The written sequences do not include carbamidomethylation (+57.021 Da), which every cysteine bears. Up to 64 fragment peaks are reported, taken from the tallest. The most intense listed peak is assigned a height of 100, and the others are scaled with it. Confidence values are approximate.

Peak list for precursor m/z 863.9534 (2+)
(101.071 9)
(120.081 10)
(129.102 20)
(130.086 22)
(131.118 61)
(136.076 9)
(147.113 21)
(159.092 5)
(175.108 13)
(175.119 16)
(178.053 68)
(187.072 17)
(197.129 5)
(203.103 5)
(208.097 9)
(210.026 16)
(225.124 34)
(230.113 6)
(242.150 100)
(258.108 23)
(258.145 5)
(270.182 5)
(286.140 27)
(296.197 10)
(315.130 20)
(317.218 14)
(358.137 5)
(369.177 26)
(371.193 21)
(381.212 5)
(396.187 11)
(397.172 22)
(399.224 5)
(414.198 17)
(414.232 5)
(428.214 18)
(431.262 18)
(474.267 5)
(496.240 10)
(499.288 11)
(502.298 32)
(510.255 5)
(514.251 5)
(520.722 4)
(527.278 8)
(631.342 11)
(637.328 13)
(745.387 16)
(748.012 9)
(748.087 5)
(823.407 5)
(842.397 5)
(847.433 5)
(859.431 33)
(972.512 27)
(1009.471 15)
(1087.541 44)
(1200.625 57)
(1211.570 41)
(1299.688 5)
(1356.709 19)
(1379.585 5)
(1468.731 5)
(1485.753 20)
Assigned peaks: y1 +K = 147.113, y3 +GI = 317.218, y4 +N = 431.262, y5 +A = 502.298, y6 +E = 631.342, y7 +N = 745.387, y8 +N = 859.431, y9 +I = 972.512, y10 +D = 1087.541, y11 +L = 1200.625, y12 +V = 1299.688, y13 +G = 1356.709, y14 +E = 1485.753, b2 +IQ = 242.150, b3 +E = 371.193, b4 +G = 428.214, b5 +V = 527.278, y1-H2O = 129.102, y1-NH3 = 130.086, y4-NH3 = 414.232, y8-NH3 = 842.397, y14-NH3 = 1468.731, b2-NH3 = 225.124, b5-NH3 = 510.255, a5 = 499.288, internal-EG = 187.072, internal-QE-CO = 230.113, internal-QE = 258.108, internal-GVL = 270.182, internal-EGV = 286.140, internal-QEG = 315.130, internal-NNE = 358.137, internal-EGVL = 399.224, internal-QEGV = 414.198, imm Q = 101.071
Match: IQEGVLDINNEANGIK
Probability: 0.99
Molecular formula: C73H123N21O27
Monoisotopic mass: 1725.8897 Da
Explained intensity: 63%
Cleavages seen: 13 of 15
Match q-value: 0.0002
Organism: Macrostomum lignano
Neutral mass: 1725.892 Da
Residues whose order the peaks leave open: I1-Q2, G14-I15

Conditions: Organism: Macrostomum lignano. Peptides were generated by digestion with trypsin. Instrument = Q Exactive; fragmentation = HCD.